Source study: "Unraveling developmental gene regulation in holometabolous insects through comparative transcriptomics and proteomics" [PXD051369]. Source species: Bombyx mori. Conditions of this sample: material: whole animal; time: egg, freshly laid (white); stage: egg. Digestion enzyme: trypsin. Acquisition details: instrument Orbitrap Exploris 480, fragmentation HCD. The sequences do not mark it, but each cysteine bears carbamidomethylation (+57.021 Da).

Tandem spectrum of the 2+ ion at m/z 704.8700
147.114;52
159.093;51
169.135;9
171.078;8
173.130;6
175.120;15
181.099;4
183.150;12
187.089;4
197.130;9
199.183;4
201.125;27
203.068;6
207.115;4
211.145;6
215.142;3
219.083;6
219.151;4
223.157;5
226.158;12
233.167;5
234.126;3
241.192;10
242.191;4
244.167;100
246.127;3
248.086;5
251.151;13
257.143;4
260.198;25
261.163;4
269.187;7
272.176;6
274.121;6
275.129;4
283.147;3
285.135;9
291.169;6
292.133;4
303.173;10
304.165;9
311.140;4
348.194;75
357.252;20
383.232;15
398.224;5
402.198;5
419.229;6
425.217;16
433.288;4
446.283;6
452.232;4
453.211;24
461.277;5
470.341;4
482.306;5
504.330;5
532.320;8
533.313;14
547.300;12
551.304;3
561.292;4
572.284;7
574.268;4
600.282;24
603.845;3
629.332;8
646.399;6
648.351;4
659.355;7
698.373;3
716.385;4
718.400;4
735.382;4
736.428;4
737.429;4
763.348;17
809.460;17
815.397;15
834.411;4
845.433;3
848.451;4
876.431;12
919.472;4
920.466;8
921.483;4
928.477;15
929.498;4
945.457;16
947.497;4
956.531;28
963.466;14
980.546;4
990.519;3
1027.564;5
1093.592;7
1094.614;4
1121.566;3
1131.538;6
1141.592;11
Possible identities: {"SDLHFYLSWLK": "very high"}
Molecular formula: C69H97N15O17
Precursor mass error: +4.8 ppm
Intensity explained: 36%
Backbone bonds with an ion: 9 of 10
Species: Bombyx mori
Neutral mass: 1407.725 Da
Residues whose order the peaks leave open: S1-D2
Peak identities:
147.114	y(1)
159.093	immonium W
956.531	y(7)
260.198	y(2)
453.211	b(4)
600.282	b(5)
763.348	b(6)
809.460	y(6)
425.217	a(4)
945.457	b(8)-H2O
963.466	b(8)
533.313	y(4)
876.431	b(7)
547.300	y(8)^2+
1093.592	y(8)
572.284	a(5)
446.283	y(3)
1131.538	b(9)-H2O
203.068	b(2)
646.399	y(5)
398.224	int. LHF
242.191	y(2)-H2O
603.845	y(9)^2+